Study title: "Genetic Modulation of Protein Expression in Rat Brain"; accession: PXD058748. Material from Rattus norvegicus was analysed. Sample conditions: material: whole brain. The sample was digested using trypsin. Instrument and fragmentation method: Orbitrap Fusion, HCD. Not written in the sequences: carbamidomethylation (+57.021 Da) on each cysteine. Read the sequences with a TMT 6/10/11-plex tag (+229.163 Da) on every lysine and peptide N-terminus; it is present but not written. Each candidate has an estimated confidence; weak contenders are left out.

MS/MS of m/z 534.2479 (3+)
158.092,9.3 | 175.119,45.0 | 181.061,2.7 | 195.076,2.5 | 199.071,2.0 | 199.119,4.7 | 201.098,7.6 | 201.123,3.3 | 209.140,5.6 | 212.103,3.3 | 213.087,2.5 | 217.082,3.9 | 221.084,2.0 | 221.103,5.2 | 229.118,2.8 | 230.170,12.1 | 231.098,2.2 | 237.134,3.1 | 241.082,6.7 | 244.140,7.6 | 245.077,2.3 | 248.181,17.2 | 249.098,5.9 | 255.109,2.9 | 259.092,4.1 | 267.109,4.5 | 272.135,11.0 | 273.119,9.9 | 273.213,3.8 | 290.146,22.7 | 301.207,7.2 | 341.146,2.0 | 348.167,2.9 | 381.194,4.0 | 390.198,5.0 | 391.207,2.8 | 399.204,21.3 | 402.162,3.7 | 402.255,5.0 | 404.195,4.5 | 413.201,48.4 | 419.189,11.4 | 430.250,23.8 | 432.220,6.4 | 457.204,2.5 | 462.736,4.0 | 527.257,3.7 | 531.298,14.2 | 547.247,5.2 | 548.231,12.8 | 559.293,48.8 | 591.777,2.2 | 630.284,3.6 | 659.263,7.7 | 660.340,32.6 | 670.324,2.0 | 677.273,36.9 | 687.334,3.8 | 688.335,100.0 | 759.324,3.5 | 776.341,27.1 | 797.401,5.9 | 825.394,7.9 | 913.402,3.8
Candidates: {"AEEEHVEEEDR": 0.99}
Share of listed intensity explained: 83%
Backbone bonds with an ion: 10 of 10
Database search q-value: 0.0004
Precursor neutral mass: 1599.722 Da
Residues whose order the peaks leave open: none
Matched peaks: y1-NH3 = 158.09, y1 = 175.12, internal-VE-CO = 201.12, internal-HV-CO = 209.14, internal-ED-CO = 217.08, internal-VE = 229.12, tag ion = 230.17, internal-EE-CO = 231.10, internal-HV = 237.13, internal-EE-H2O = 241.08, internal-ED = 245.08, internal-EH-H2O = 249.10, internal-EE = 259.09, internal-EH = 267.11, y2-H2O = 272.14, y2-NH3 = 273.12, a1 = 273.21, y2 = 290.15, b1 = 301.21, y3-NH3 = 402.16, a2 = 402.26, b5-H2O++ = 404.20, b5++ = 413.20, y3 = 419.19, b2 = 430.25, y7++ = 457.20, b6++ = 462.74, b7++ = 527.26, a3 = 531.30, y4 = 548.23, b3 = 559.29, b8++ = 591.78, y5-H2O = 659.26, a4 = 660.34, b4-H2O = 670.32, y5 = 677.27, b4 = 688.34, y6 = 776.34, a5 = 797.40, b5 = 825.39, y7 = 913.40